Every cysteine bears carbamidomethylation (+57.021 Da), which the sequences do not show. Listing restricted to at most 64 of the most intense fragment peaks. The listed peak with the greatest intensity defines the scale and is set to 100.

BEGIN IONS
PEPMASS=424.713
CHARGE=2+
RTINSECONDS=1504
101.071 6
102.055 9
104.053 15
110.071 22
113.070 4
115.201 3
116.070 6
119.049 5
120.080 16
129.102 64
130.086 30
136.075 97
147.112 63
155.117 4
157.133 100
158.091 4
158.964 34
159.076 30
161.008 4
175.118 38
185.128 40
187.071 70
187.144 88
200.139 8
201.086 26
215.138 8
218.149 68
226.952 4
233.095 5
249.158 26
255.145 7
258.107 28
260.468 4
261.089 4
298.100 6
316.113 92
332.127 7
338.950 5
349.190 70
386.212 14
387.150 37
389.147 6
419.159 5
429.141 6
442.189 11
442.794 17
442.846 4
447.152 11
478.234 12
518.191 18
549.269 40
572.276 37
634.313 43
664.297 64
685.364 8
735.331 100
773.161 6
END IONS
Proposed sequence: IADAEMAK
Probability: 0.99
Alternative assignments: none close
Modifications: none; Formula: C35H61N9O13S; Explained intensity: 55%; Cleavages seen: 7 of 7; Protein match: SSD domain-containing protein (HMPREF9195_00401, A0AA87NNA2); Neutral mass: 847.411 Da; Order not fixed by the main ion series: none
Interpreted peaks: 102.055: imm(E), 104.053: imm(M), 129.102: y1-H2O, 130.086: y1-NH3, 147.112: y1, 157.133: a2, 185.128: b2, 200.139: y2-H2O, 218.149: y2, 258.107: int(ADA), 298.100: int(DAE-H2O), 316.113: int(DAE), 332.127: int(AEM), 349.190: y3, 387.150: int(ADAE), 447.152: int(DAEM), 478.234: y4, 549.269: y5, 664.297: y6, 735.331: y7

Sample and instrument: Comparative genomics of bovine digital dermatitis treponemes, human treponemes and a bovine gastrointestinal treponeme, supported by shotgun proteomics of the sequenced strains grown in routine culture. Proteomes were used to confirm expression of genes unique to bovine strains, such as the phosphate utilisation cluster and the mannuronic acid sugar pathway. The sample: material: cell pellet. The protein sample was treated with trypsin for digestion. MS/MS acquired on Q Exactive.